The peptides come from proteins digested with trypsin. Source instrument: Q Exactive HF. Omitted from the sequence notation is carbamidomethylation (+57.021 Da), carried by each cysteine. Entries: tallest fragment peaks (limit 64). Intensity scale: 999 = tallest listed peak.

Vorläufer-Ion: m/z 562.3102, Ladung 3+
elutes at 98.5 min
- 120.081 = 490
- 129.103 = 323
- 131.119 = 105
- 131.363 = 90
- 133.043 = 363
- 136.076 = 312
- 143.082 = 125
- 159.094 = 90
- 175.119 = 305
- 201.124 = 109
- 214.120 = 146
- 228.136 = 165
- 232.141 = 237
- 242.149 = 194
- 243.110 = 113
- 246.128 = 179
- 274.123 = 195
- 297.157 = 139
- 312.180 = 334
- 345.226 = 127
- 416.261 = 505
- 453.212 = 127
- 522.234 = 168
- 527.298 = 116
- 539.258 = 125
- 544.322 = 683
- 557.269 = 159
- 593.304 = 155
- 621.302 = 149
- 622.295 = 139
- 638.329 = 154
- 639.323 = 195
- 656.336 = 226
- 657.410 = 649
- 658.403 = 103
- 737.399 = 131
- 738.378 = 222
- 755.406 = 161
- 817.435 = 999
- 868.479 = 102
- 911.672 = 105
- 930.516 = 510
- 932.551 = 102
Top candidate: QNLNSVVICLQALGR, near certain
Molecular formula: C71H125N23O22S; Precursor mass error: -0.2 ppm; Matched intensity: 66%; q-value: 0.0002
Annotated peaks:
- 120.081 = 490 ?
- 129.103 = 323 ?
- 131.119 = 105 ?
- 131.363 = 90 ?
- 133.043 = 363 imm C(cam)
- 136.076 = 312 ?
- 143.082 = 125 ?
- 159.094 = 90 ?
- 175.119 = 305 y1
- 201.124 = 109 ?
- 214.120 = 146 ?
- 228.136 = 165 int(NL)
- 232.141 = 237 y2
- 242.149 = 194 int(LQ)
- 243.110 = 113 b2
- 246.128 = 179 int(IC-CO)
- 274.123 = 195 int(IC)
- 297.157 = 139 ?
- 312.180 = 334 ?
- 345.226 = 127 y3
- 416.261 = 505 y4
- 453.212 = 127 b4-NH3
- 522.234 = 168 ?
- 527.298 = 116 y5-NH3
- 539.258 = 125 b5-H2O
- 544.322 = 683 y5
- 557.269 = 159 b5
- 593.304 = 155 ?
- 621.302 = 149 ?
- 622.295 = 139 ?
- 638.329 = 154 b6-H2O
- 639.323 = 195 ?
- 656.336 = 226 b6
- 657.410 = 649 y6
- 658.403 = 103 ?
- 737.399 = 131 b7-H2O
- 738.378 = 222 b7-NH3
- 755.406 = 161 b7
- 817.435 = 999 y7
- 868.479 = 102 ?
- 911.672 = 105 ?
- 930.516 = 510 y8
- 932.551 = 102 ?